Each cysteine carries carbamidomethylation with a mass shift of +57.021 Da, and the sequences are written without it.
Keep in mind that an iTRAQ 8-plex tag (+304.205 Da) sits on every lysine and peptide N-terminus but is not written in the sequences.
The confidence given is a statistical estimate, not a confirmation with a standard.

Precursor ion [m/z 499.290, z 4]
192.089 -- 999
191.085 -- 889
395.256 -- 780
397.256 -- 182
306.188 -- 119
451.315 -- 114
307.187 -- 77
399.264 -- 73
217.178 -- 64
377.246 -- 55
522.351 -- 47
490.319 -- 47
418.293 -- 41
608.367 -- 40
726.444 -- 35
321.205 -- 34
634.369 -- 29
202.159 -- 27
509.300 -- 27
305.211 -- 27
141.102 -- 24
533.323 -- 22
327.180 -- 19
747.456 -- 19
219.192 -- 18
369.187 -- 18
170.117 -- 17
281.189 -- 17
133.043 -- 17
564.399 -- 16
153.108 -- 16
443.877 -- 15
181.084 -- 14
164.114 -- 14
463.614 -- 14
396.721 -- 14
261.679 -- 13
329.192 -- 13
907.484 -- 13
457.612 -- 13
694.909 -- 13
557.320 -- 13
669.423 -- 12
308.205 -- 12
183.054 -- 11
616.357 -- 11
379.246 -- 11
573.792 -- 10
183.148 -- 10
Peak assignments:
451.315	y1+ +K
522.351	y2+ +A
261.679	y2++
669.423	y3+ +F
726.444	y4+ +G
418.293	b1+ +L
533.323	b2+ +D
634.369	b3+ +T
747.456	b4+ +L
907.484	b5+ +C
616.357	b3-H2O+
133.043	imm C(cam)
305.211	intact tag
First choice: LDTLCFTLGFAK [0.90]
PTMs: only the fixed ones; Chemical formula: C78[13C]14H148N20[15N]2O24S; Explained intensity: 10%; Backbone bonds with an ion: 9 of 11; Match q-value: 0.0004; Taxon: Phaeodactylum tricornutum; Stretches of unproven order: F6-L8

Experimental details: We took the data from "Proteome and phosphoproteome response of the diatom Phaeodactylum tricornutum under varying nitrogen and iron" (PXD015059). Derived from Phaeodactylum tricornutum. The sample: material: cells. Enzyme used for proteolysis: trypsin. For these measurements the instrument was LTQ Orbitrap Velos.